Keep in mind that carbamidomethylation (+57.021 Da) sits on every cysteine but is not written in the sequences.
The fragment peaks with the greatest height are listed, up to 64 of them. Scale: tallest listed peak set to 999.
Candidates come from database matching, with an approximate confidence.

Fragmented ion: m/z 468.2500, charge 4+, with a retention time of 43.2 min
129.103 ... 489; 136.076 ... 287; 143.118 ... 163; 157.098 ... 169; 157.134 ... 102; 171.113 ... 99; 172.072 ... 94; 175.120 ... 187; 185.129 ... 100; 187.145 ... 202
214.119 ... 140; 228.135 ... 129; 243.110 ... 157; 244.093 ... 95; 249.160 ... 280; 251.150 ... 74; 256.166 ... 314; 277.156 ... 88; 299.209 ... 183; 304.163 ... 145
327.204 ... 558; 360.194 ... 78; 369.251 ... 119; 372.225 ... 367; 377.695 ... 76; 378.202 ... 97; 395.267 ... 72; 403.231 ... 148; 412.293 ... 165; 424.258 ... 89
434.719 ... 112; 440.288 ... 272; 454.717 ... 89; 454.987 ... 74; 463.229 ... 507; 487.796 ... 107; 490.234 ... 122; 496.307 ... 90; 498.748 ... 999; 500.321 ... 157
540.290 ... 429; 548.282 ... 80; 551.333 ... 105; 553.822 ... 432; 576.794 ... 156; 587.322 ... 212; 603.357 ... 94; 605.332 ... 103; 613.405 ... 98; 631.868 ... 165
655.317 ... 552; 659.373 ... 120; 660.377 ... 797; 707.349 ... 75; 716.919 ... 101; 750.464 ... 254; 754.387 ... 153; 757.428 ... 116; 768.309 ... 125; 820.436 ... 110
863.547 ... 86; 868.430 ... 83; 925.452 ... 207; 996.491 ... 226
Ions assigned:
129.103 internal-GV-CO
136.076 immonium Y
143.118 internal-LG-CO
157.098 internal-GV
171.113 internal-LG
172.072 internal-GN
175.120 y1
214.119 internal-NV
228.135 internal-LGG
243.110 internal-AGN
249.160 a2
277.156 b2
304.163 y2
327.204 internal-GLGV
360.194 b3-H2O
377.695 y6++
378.202 b3
403.231 y3
434.719 y7++
454.717 y8-NH3++
463.229 y8++
490.234 y9-NH3++
498.748 y9++
540.290 y4
548.282 y10++
576.794 y11++
587.322 b6-H2O
605.332 b6
655.317 y5
754.387 y6
757.428 b8-H2O
868.430 y7
925.452 y8
996.491 y9
Putative IDs:
1. IYTLGGLGVAGNVDHVER (99%)
Mass error: -1.9 ppm | Explained intensity: 59% | Protein match: Kelch-like protein 29 (KLHL29, Q96CT2) | Organism: Homo sapiens | Neutral mass: 1868.971 Da | Order taken from the database: I1-Y2, L4-G6

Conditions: Sampled organism(s): Homo sapiens. Peptides were produced with trypsin as the protease. Method used for fragmentation: HCD.